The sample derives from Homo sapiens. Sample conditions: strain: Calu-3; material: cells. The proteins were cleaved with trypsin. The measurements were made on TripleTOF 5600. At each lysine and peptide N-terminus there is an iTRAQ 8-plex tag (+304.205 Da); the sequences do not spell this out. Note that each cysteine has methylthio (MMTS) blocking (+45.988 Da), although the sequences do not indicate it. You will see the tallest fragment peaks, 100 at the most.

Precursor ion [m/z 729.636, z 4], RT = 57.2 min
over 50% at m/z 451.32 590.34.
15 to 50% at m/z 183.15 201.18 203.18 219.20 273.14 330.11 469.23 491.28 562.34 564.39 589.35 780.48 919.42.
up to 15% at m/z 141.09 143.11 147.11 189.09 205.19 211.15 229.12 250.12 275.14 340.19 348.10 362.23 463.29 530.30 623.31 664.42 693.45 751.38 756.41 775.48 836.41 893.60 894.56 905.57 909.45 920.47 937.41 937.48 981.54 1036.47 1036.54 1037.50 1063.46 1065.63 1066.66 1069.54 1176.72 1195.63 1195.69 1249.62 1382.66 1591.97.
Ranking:
#1 GEVPCTVTSASPLEEATLSELK: 90%
Theoretical neutral mass: 2914.5129 Da
Share of listed intensity explained: 56%
Bonds covered: 10 of 21
From protein: ATP synthase peripheral stalk subunit OSCP, mitochondrial (ATP5PO, P48047)
Position in protein: 137-158
Fragment matches: b3 590.34, y1 451.32, b2 491.28, y2 564.39, y4 780.48, b6-H2O 919.42, int(PL-CO) 183.15, a3 562.34, int(PLEE) 469.23, b5 836.41, a2 463.29, y3 693.45, b1 362.23, int(TS) 189.09, int(PL) 211.15, int(PCT) 348.10, y16-NH3^2 981.54, y7 1065.63, b11 1382.66